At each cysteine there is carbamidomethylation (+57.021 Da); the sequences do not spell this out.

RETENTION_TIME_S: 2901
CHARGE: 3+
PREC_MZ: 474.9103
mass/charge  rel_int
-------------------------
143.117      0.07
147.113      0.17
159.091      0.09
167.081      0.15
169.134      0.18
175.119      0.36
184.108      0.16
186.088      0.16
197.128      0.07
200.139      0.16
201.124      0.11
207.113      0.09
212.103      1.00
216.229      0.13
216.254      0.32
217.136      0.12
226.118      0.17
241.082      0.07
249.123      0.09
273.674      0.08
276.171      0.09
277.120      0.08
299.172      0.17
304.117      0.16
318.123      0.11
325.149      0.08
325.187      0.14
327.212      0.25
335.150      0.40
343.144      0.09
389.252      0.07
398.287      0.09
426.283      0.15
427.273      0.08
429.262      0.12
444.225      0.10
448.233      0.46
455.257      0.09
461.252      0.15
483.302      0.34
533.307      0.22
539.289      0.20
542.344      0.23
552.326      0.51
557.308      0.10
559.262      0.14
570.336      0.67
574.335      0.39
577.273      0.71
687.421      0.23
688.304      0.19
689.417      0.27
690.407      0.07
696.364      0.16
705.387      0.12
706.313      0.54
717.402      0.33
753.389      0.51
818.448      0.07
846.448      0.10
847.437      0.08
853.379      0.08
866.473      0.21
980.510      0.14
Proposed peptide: RGIVGSFEELCR (confidence 0.99)
Modified residues: only the fixed ones
Calculated monoisotopic mass: 1421.7085 Da
Backbone bonds with an ion: 9 of 11
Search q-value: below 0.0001
Protein's organism: Bos taurus
Measured neutral mass: 1421.709 Da
Order not shown by the fragments: R1-I3
Fragment matches: y1 (175.119), y2 (335.150), y3 (448.233), y4 (577.273), y5 (706.313), y6 (853.379), b3 (327.212), b4 (426.283), b5 (483.302), b6 (570.336), b7 (717.402), b8 (846.448), y2-NH3 (318.123), y4-H2O (559.262), y5-H2O (688.304), b6-H2O (552.326), a4 (398.287), a8 (818.448), internal FE-CO (249.123), internal FE (277.120)
Likely also present: FKGQILMPNIGYGSNKK [z=4] - y1 (147.113), b2 (276.171), y3 (389.252), b4 (461.252), y5 (533.307), b5 (574.335), b6 (687.421), y6 (696.364), y7 (753.389), y8 (866.473), y9 (980.510)

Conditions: The sample derives from Bos taurus. Proteins were proteolysed with trypsin. How were the spectra acquired? On Q Exactive HF, using HCD.